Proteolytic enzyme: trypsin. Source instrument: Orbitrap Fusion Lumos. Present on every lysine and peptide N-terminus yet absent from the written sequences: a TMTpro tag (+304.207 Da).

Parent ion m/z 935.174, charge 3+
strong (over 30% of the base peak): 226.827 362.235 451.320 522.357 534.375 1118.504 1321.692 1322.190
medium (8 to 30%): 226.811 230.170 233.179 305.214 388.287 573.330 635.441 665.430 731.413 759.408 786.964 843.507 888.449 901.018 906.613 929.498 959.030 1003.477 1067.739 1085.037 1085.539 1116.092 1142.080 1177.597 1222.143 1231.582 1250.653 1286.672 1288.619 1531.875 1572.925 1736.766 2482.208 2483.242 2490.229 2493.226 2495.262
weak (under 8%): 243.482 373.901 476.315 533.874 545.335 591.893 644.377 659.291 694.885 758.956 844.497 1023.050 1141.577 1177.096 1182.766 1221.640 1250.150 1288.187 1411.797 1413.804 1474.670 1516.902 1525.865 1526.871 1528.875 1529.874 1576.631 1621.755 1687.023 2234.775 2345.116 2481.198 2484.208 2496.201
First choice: GPNWEDDLGGEFDKLAK, almost certain, 99%
Modified residues: only the fixed ones
Elemental formula: C108[13C]21H198N24[15N]6O38
Calculated mass: 2802.5010 Da
Observed mass: 2802.500 Da
Fragment annotation:
  305.214 intact tag
  362.235 b1
  451.320 y1
  522.357 y2
  534.375 y4++
  545.335 a3
  573.330 b3
  591.893 y5++
  635.441 y3
  665.430 y6++
  731.413 a4
  759.408 b4
  786.964 y9++
  843.507 y10++
  888.449 b5
  901.018 y11++
  929.498 parent-NH3+++
  1003.477 b6
  1023.050 y13++
  1067.739 y4
  1085.037 b14++
  1085.539 b14++ isotope
  1116.092 y14++
  1118.504 b7
  1141.577 b15++
  1142.080 b15++ isotope
  1177.096 b16++
  1177.597 b16++ isotope
  1182.766 y5
  1221.640 y16++
  1222.143 y16++ isotope
  1231.582 b8
  1288.619 b9
  1474.670 b11
  1572.925 y9
  1621.755 b12
  1736.766 b13